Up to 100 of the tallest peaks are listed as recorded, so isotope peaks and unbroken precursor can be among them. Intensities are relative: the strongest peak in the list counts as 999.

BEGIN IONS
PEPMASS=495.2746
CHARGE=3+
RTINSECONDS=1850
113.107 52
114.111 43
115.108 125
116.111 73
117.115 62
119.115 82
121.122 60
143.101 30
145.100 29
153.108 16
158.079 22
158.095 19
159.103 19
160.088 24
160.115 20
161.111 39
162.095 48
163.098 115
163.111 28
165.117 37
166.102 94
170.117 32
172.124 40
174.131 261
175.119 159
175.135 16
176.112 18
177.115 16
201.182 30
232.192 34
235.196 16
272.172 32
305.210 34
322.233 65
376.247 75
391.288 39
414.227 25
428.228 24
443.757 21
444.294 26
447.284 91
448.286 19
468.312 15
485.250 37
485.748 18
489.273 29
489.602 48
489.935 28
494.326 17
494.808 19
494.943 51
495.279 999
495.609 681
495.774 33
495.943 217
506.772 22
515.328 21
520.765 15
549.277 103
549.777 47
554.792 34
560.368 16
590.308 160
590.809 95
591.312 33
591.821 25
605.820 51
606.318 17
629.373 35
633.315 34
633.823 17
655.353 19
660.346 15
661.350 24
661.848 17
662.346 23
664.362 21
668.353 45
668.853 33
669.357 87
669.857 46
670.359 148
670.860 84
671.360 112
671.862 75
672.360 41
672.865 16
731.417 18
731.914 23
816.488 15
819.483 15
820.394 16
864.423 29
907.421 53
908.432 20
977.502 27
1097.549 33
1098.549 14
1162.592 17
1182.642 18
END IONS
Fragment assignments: 175.119 = y1 +R, 444.294 = y4 +GLV, 515.328 = y5 +A, 629.373 = y6 +N, 554.792 = y11^2+, 376.247 = b1 +[iTRAQ8plex]-A, 447.284 = b2 +A, 560.368 = b3 +I, 1097.549 = b9, 158.095 = y1-NH3, 820.394 = y8-NH3, 907.421 = y9-NH3, 489.273 = precursor-H2O^3+, 489.602 = precursor-NH3^3+, 305.210 = tag ion, 113.107 = reporter, 114.111 = reporter, 115.108 = reporter, 116.111 = reporter, 117.115 = reporter, 119.115 = reporter, 121.122 = reporter, 448.286 = b2 M+1, 489.935 = precursor-NH3^3+ M+1, 908.432 = y9-NH3 M+1, 1098.549 = b9 M+1
Best match: [iTRAQ8plex]-AAISGENAGLVR plus a sodium ion in place of a proton (+21.982 Da), site not determined
Confidence: good
Could also be: -
Source protein: Inter-alpha-trypsin inhibitor heavy chain H1 (ITIH1, Q0VCM5)
Protein positions: 121-132
Observed mass: 1482.802 Da

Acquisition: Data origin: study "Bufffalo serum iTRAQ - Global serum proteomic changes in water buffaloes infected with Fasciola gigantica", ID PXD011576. The sample was taken from Bos taurus. Experimental condition: material: serum; extract: abundant protein depletion (ProteoMiner), tryptic peptides. Proteolytic enzyme: trypsin. MS instrument: LTQ Orbitrap | fragmentation: HCD.